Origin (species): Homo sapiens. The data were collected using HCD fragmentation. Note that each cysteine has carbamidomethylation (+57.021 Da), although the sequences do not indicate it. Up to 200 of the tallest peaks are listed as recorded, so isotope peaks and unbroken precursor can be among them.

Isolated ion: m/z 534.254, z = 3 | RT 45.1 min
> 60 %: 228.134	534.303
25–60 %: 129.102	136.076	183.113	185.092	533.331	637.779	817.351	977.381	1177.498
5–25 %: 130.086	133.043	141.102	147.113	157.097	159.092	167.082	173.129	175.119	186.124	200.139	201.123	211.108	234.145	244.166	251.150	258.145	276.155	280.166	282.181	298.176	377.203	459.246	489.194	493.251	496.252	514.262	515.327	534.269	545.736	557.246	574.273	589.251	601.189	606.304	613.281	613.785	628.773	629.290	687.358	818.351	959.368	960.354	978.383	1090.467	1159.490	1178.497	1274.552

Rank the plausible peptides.
INVPSLCGMDHTEK
Assignment confidence: confident

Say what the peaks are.
y1-H2O: 129.102
y1-NH3: 130.086
imm C(cam): 133.043
y1: 147.113
int(PS-CO): 157.097
int(PS-H2O): 167.082
int(SL-CO): 173.129
int(SL-H2O): 183.113
int(PS): 185.092
a2: 200.139
int(SL): 201.123
b2-NH3: 211.108
b2: 228.134
y2-H2O: 258.145
y2: 276.155
int(PSL-H2O): 280.166
int(PSL): 298.176
y3: 377.203
y8++: 489.194
y4-H2O: 496.252
y4: 514.262
y9++: 545.736
y10++: 589.251
y11-H2O++: 628.773
y5: 629.290
y11++: 637.779
y7: 817.351
y7 13C: 818.351
y8-H2O: 959.368
y8-NH3: 960.354
y8: 977.381
y8 13C: 978.383
y9: 1090.467
y10-H2O: 1159.490
y10: 1177.498
y10 13C: 1178.497
y11: 1274.552

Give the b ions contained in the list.
b2.

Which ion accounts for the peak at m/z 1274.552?
The signal at m/z 1274.552 corresponds to y11, namely the last 11 residues (PSLCGMDHTEK), charge 1+.

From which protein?
Protein kinase C alpha type (PRKCA, P17252), residues 145 to 158.

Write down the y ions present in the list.
y1, y2, y3, y4, y5, y7, y8, y9, y10 and y11.